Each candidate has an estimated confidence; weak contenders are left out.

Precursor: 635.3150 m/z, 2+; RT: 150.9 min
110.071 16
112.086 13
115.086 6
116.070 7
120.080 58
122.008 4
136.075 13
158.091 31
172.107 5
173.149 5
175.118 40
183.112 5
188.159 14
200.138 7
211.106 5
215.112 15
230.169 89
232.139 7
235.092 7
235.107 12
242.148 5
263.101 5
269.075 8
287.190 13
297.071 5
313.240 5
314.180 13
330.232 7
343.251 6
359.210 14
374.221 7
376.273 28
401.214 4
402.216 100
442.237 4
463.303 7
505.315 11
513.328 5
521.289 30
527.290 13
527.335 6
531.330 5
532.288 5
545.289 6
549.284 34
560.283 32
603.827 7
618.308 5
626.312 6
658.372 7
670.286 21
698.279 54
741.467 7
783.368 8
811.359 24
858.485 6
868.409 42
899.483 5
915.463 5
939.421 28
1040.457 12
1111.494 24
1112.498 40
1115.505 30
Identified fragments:
m/z 175.118: y1
m/z 232.139: y2
m/z 868.409: y7
m/z 287.190: b1
m/z 402.216: b2
m/z 549.284: b3
m/z 698.279: b4
m/z 811.359: b5
m/z 939.421: b6
m/z 158.091: y1-NH3
m/z 215.112: y2-NH3
m/z 314.180: y3-NH3
m/z 442.237: y4-NH3
m/z 374.221: a2
m/z 521.289: a3
m/z 670.286: a4
m/z 783.368: a5
m/z 626.312: precursor-H2O(2+)
m/z 235.107: internal-DF-CO
m/z 242.148: internal-IQ
m/z 263.101: internal-DF
m/z 269.075: internal-FC[+45.9877]-CO
m/z 297.071: internal-FC[+45.9877]
m/z 112.086: immonium R-NH3
m/z 120.080: immonium F
m/z 230.169: tag ion
Potential peptides:
  [+229.1629]-GDFC[+45.9877]IQVGR, probability 0.99
Formula: C51[13C]4H89N14[15N]O15S2
Calculated mass: 1268.6209 Da
Precursor mass error: -4.3 ppm
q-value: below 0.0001

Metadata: Organisms in this study: Mus musculus and Rattus norvegicus. Digestion enzyme: trypsin. The mass spectrometer was Q Exactive HF.